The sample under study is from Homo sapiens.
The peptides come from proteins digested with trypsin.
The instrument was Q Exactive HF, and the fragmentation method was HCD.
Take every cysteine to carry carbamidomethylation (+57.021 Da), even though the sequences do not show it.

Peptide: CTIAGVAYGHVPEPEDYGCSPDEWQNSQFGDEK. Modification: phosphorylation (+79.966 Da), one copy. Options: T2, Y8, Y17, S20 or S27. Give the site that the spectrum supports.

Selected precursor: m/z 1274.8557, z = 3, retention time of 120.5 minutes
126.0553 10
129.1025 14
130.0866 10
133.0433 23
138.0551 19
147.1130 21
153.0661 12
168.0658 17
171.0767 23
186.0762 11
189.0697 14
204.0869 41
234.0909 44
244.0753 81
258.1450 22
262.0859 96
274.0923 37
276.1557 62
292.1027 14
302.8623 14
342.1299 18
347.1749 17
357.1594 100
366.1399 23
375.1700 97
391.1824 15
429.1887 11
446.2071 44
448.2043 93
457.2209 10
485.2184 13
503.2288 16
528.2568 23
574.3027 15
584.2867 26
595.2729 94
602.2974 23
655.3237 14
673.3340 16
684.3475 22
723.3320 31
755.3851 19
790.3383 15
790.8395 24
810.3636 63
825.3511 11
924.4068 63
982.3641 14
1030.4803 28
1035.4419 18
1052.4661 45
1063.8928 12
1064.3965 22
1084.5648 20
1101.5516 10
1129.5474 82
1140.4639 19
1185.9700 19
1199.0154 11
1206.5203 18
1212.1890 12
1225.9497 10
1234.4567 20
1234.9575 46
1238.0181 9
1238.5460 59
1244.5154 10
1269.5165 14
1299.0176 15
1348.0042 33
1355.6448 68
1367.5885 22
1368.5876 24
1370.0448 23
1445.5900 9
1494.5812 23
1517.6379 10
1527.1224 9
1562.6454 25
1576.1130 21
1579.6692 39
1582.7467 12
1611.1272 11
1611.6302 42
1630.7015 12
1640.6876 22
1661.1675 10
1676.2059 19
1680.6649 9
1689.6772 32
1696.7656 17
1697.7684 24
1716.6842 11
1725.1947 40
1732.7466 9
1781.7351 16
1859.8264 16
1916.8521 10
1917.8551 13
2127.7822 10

The position is S20, as in CTIAGVAYGHVPEPEDYGCS[Phospho]PDEWQNSQFGDEK. Localization to S20 is in line with y16^2 at 982.3641, b17 at 1859.8264 and b18 at 1916.8521; localization to Y17 is not. Evidence: y7 at 810.3636, y8 at 924.4068 and y10 at 1238.5460. Fits S20. Does not fit S27. There is a fit between b10 at 1030.4803, b11 at 1129.5474 and b13 at 1355.6448 and S20, and none between b10 at 1030.4803, b11 at 1129.5474 and b13 at 1355.6448 and Y8.

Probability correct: 0.99
Explained peaks: 147.11: y1, 276.16: y2, 391.18: y3, 448.20: y4, 595.27: y5, 723.33: y6, 810.36: y7, 924.41: y8, 1052.47: y9, 1238.55: y10, 1367.59: y11, 1579.67: y13, 790.34: y13^2, 982.36: y16^2, 1063.89: y17^2, 1234.46: y20^2, 1611.13: y27^2, 262.09: b2, 375.17: b3, 446.21: b4, 503.23: b5, 602.30: b6, 673.33: b7, 1030.48: b10, 1129.55: b11, 1355.64: b13, 1696.77: b16, 1859.83: b17, 1916.85: b18, 1716.68: b30^2, 129.10: y1-H2O, 130.09: y1-NH3, 258.15: y2-H2O, 1035.44: y9-NH3, 1562.65: y13-NH3, 1225.95: y20-NH3^2, 1680.66: y29-NH3^2, 244.08: b2-H2O, 357.16: b3-H2O, 485.22: b5-H2O, 584.29: b6-H2O, 655.32: b7-H2O, 133.04: a1, 234.09: a2, 347.17: a3, 574.30: a6, 1101.55: a11, 342.13: internal PED, 429.19: internal WQN, 457.22: internal YGHV, 790.84: y13^2 13C, 1064.40: y17^2 13C, 1234.96: y20^2 13C, 1368.59: y11 13C, 1697.77: b16 13C, 1917.86: b18 13C